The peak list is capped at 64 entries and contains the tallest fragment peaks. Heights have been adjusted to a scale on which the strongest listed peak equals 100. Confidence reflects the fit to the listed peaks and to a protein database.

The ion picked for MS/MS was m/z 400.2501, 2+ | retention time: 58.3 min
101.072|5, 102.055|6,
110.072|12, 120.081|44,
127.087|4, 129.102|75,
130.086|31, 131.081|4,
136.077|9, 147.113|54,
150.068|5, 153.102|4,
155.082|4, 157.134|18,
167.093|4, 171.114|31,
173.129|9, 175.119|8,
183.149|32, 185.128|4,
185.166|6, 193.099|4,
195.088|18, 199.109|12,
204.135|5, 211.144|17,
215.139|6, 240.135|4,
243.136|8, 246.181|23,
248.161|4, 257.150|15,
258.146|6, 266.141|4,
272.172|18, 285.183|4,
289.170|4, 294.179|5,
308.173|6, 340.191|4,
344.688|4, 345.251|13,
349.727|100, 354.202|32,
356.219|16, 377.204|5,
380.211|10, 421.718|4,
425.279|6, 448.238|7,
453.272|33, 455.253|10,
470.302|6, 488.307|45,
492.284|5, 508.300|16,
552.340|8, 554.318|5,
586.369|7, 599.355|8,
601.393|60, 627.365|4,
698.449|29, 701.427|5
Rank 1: TPIE[+14.0157]VVK [90%]
PTMs: methylation on E4
Molecular formula: C37H66N8O11
Calculated monoisotopic mass: 798.4851 Da
Bond coverage: 6 of 6
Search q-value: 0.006
Source protein: Mitochondrial 2-oxodicarboxylate carrier 1 (ODC1, Q03028)
Position in protein: 159-165
Neutral mass: 798.486 Da
Stretches of unproven order: none
Annotation: y1-18 129.102 | y1-17 130.086 | y1 147.113 | a2 171.114 | int(PI-28) 183.149 | b2 199.109 | int(PI) 211.144 | int(E[+14.0157]V-28) 215.139 | int(E[+14.0157]V) 243.136 | y2 246.181 | int(IE[+14.0157]) 257.150 | b3-18 294.179 | y3 345.251 | y6^2+ 349.727 | int(PIE[+14.0157]) 354.202 | int(IE[+14.0157]V) 356.219 | int(PIE[+14.0157]V) 453.272 | b4 455.253 | y4-18 470.302 | y4 488.307 | int(PIE[+14.0157]VV) 552.340 | b5 554.318 | y5 601.393 | y6 698.449

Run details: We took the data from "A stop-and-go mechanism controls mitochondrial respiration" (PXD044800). The sample was obtained from Saccharomyces cerevisiae. Sample conditions: material: mitochondria. The peptides result from digestion with trypsin. The measurements were made on Orbitrap Exploris 480.